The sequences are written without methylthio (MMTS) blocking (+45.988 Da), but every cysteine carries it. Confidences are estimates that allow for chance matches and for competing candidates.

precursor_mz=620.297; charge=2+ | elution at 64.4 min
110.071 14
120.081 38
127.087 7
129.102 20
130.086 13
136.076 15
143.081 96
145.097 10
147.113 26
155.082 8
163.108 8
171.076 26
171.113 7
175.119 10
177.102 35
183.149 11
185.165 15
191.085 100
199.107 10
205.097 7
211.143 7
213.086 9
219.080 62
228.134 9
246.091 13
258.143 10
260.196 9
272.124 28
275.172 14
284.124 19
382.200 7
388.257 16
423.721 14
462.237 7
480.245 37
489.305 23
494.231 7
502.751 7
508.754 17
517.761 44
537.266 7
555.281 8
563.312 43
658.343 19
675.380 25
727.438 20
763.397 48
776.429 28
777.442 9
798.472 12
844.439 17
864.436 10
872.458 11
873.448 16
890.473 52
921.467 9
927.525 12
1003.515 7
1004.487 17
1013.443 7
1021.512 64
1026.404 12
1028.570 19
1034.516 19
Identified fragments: 147.113 [y1], 275.172 [y2], 388.257 [y3], 489.305 [y4], 675.380 [y5], 776.429 [y6], 890.473 [y7], 1021.512 [y8], 219.080 [b2], 129.102 [y1-H2O], 130.086 [y1-NH3], 258.143 [y2-NH3], 872.458 [y7-H2O], 873.448 [y7-NH3], 1004.487 [y8-NH3], 502.751 [y8-NH3²⁺], 191.085 [a2]
Peptide: SMMNTWTLQK (very strong, 99%)
Theoretical neutral mass: 1238.5788 Da
Share of listed intensity explained: 38%
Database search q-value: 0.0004
Source protein: Endoplasmic reticulum aminopeptidase 1 (Erap1, Q9JJ22)
Protein positions: 508-517
Species: Rattus norvegicus
Order taken from the database: S1-M2

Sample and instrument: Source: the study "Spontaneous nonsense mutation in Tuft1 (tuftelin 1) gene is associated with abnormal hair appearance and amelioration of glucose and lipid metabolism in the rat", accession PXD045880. The biological source of the sample is Rattus norvegicus. The sample: strain: BXH6 recombinant inbred; material: liver; genotype: Tuft1 nonsense mutant. The digest was prepared with trypsin. Acquisition: HCD on Orbitrap Exploris 480.